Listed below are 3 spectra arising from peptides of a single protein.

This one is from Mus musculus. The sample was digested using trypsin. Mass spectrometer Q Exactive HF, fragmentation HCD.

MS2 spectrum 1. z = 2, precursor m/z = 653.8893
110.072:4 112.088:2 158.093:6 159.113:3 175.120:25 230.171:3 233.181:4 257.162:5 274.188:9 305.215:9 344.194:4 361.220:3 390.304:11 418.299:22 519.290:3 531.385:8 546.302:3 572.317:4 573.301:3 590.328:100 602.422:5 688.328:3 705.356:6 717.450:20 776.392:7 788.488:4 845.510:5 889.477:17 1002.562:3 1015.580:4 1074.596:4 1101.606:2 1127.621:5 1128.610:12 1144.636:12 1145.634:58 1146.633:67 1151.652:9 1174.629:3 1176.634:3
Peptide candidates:
1. (+304.21)-IIADAGTSVR	almost certain
Annotation: Imm-R-17 at 112.088 | y1-17 at 158.093 | y1 at 175.120 | y2-17 at 257.162 | y2 at 274.188 | tag ion at 305.215 | y3-17 at 344.194 | y3 at 361.220 | a1 at 390.304 | b1 at 418.299 | y5 at 519.290 | b2 at 531.385 | y6-18 at 572.317 | y6-17 at 573.301 | y6 at 590.328 | b3 at 602.422 | y7-17 at 688.328 | y7 at 705.356 | b4 at 717.450 | y8 at 776.392 | b5 at 788.488 | b6 at 845.510 | y9 at 889.477 | b8-18 at 1015.580

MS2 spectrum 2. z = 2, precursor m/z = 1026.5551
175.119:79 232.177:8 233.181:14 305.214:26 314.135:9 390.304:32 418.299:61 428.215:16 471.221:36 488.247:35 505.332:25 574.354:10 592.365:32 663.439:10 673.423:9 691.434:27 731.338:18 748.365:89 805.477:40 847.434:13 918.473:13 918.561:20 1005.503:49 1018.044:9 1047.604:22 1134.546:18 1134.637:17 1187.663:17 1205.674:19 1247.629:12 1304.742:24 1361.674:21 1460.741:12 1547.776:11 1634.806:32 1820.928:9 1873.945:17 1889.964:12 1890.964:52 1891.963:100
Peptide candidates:
1. (+304.21)-LSSVNLESAVPYPTDR	almost certain
Annotation: y1 at 175.119 | tag ion at 305.214 | int PTD at 314.135 | a1 at 390.304 | b1 at 418.299 | y4-17 at 471.221 | y4 at 488.247 | b2 at 505.332 | b3-18 at 574.354 | b3 at 592.365 | a4 at 663.439 | b4-18 at 673.423 | b4 at 691.434 | y6-17 at 731.338 | y6 at 748.365 | b5 at 805.477 | y7 at 847.434 | y8 at 918.473 | b6 at 918.561 | y9 at 1005.503 | p-17^2 at 1018.044 | b7 at 1047.604 | y10 at 1134.546 | b8 at 1134.637 | b9-18 at 1187.663 | b9 at 1205.674 | y11 at 1247.629 | b10 at 1304.742 | y12 at 1361.674 | y13 at 1460.741 | y14 at 1547.776 | y15 at 1634.806

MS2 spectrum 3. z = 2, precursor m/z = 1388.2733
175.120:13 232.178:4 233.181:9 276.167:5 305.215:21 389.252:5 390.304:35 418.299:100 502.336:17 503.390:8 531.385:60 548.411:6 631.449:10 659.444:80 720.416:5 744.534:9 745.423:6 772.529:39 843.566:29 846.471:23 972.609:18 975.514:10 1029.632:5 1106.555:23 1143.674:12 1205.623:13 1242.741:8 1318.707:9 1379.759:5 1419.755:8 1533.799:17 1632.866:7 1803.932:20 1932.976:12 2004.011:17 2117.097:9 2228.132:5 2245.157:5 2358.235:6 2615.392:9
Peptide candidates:
1. (+304.21)-LIQLAEGNVNTLVMETNELLTR	almost certain
Annotation: y1 at 175.120 | y2 at 276.167 | tag ion at 305.215 | y3 at 389.252 | a1 at 390.304 | b1 at 418.299 | y4 at 502.336 | a2 at 503.390 | b2 at 531.385 | a3 at 631.449 | b3 at 659.444 | a4 at 744.534 | y6 at 745.423 | b4 at 772.529 | b5 at 843.566 | y7 at 846.471 | b6 at 972.609 | y8 at 975.514 | b7 at 1029.632 | y9 at 1106.555 | b8 at 1143.674 | y10 at 1205.623 | b9 at 1242.741 | y11 at 1318.707 | p-17^2 at 1379.759 | y12 at 1419.755 | y13 at 1533.799 | y14 at 1632.866 | y16 at 1803.932 | y17 at 1932.976 | y18 at 2004.011 | y19 at 2117.097 | y20-17 at 2228.132 | y20 at 2245.157 | y21 at 2358.235

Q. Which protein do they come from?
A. Laminin subunit alpha-2 (Lama2, Q60675).